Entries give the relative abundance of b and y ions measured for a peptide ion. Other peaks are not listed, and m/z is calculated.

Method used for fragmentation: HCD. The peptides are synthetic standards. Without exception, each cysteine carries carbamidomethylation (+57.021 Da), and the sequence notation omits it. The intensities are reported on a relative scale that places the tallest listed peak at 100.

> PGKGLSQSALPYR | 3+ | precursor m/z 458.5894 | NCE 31
(155.081 2) <b2>
(175.119 20) <y1>
(218.121 14) <y3^2+>
(274.663 4) <y4^2+>
(283.176 7) <b3>
(334.690 3) <b7^2+>
(338.182 6) <y2>
(340.198 3) <b4>
(378.206 4) <b8^2+>
(413.725 4) <b9^2+>
(435.235 100) <y3>
(453.282 5) <b5>
(540.314 4) <b6>
(546.296 2) <y10^2+>
(548.319 30) <y4>
(619.356 21) <y5>
(638.854 4) <y12^2+>
(668.373 4) <b7>
(706.388 27) <y6>
(755.405 2) <b8>
(826.442 8) <b9>
(834.447 2) <y7>
(921.479 1) <y8>

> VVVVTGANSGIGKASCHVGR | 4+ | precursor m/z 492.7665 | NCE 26
(199.144 64) <b2>
(232.140 2) <y2>
(298.213 15) <b3>
(331.209 2) <y3>
(393.687 1) <y7^2+>
(397.281 3) <b4>
(410.212 2) <y12^3+>
(448.226 4) <y13^3+>
(457.735 1) <y8^2+>
(468.268 1) <y4>
(471.905 3) <y14^3+>
(486.246 7) <y9^2+>
(490.913 14) <y15^3+>
(524.595 52) <y16^3+>
(542.788 3) <y10^2+>
(557.618 16) <y17^3+>
(571.298 12) <y11^2+>
(590.641 7) <y18^3+>
(614.814 14) <y12^2+>
(628.298 1) <y5>
(671.836 16) <y13^2+>
(707.354 9) <y14^2+>
(715.330 3) <y6>
(735.865 38) <y15^2+>
(786.389 100) <y16^2+>
(835.923 9) <y17^2+>
(971.484 3) <y9>

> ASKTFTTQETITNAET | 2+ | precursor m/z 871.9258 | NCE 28
(120.066 13) <y1>
(159.076 3) <b2>
(249.108 27) <y2>
(287.171 21) <b3>
(320.145 18) <y3>
(388.219 26) <b4>
(434.188 16) <y4>
(497.746 4) <b9^2+>
(535.236 22) <y5>
(535.287 19) <b5>
(548.269 16) <b10^2+>
(604.812 6) <b11^2+>
(636.335 38) <b6>
(648.320 12) <y6>
(655.335 17) <b12^2+>
(712.357 24) <b13^2+>
(737.383 22) <b7>
(747.875 100) <b14^2+>
(749.368 7) <y7>
(812.397 18) <b15^2+>
(836.407 6) <y15^2+>
(865.441 25) <b8>
(878.410 6) <y8>
(994.484 30) <b9>
(1006.469 7) <y9>
(1095.532 35) <b10>
(1107.516 9) <y10>
(1208.616 56) <b11>
(1309.663 21) <b12>
(1423.706 13) <b13>
(1494.743 17) <b14>

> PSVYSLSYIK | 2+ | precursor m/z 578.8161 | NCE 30
(147.113 30) <y1>
(185.092 73) <b2>
(260.197 23) <y2>
(284.160 33) <b3>
(423.260 12) <y3>
(447.224 7) <b4>
(510.292 20) <y4>
(534.256 2) <b5>
(623.376 13) <y5>
(647.340 2) <b6>
(710.408 54) <y6>
(734.372 4) <b7>
(873.472 100) <y7>
(972.540 65) <y8>
(1059.572 96) <y9>

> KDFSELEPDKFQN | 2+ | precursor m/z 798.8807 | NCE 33
(133.061 13) <y1>
(244.129 62) <b2>
(261.119 31) <y2>
(391.198 29) <b3>
(408.188 14) <y3>
(478.230 11) <b4>
(536.283 23) <y4>
(607.272 29) <b5>
(651.310 8) <y5>
(668.825 17) <b11^2+>
(720.356 31) <b6>
(732.854 19) <b12^2+>
(748.362 100) <y6>
(849.399 78) <b7>
(877.405 15) <y7>
(946.452 6) <b8>
(990.489 9) <y8>
(1061.479 18) <b9>
(1119.532 4) <y9>
(1189.573 11) <b10>
(1206.564 6) <y10>
(1336.642 9) <b11>
(1353.632 3) <y11>
(1468.659 3) <y12>

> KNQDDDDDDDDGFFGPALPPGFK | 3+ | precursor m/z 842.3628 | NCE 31
(147.113 7) <y1>
(243.145 2) <b2>
(294.181 2) <y2>
(351.203 3) <y3>
(371.204 4) <b3>
(413.745 15) <y8^2+>
(442.255 2) <y9^2+>
(448.255 13) <y4>
(486.231 1) <b4>
(545.308 100) <y5>
(601.258 2) <b5>
(658.392 10) <y6>
(674.724 3) <b12^2+>
(716.285 2) <b6>
(729.429 5) <y7>
(826.482 18) <y8>
(831.312 3) <b7>
(883.504 25) <y9>
(946.338 2) <b8>
(1030.572 10) <y10>
(1061.365 2) <b9>
(1176.392 3) <b10>
(1291.419 4) <b11>
(1348.441 10) <b12>
(1495.509 8) <b13>
(1699.599 2) <b15>